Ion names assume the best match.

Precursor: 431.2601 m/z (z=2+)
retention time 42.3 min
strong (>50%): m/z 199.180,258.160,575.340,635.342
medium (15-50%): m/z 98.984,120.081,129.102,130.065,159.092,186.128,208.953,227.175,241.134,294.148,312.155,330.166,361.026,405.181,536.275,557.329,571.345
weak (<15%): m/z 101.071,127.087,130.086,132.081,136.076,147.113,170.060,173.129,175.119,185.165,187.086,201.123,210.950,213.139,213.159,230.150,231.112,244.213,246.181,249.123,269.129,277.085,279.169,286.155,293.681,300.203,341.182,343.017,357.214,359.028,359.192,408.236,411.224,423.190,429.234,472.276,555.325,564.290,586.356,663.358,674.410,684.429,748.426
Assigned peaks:
y1 +K	147.113
y2 +M(+15.99)	294.148
y3 +E	423.190
y4 +I	536.275
y5 +V	635.342
y6 +I	748.426
b2 +II	227.175
y1-H2O	129.102
y1-NH3	130.086
y2-CH4SO	230.150
y3-CH4SO	359.192
y3-H2O	405.181
y4-CH4SO	472.276
y5-CH4SO	571.345
y6-CH4SO	684.429
a2	199.180
Candidates:
#1 IIVIEM(+15.99)K (0.98)
Modifications: oxidation on M6
Calculated monoisotopic mass: 860.5041 Da
Error: +1.8 ppm
Explained intensity: 36%
Stretches of unproven order: none

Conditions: The sample originates from Entamoeba histolytica HM-1:IMSS. Sample conditions: strain: HM-1:IMSS; material: trophozoites; genotype: HA-EhRacM overexpression; treatment: DSP crosslinking; medium: BIS medium; extract: anti-HA co-immunoprecipitation eluate. Digested with trypsin. Spectra were acquired on Orbitrap Fusion Lumos.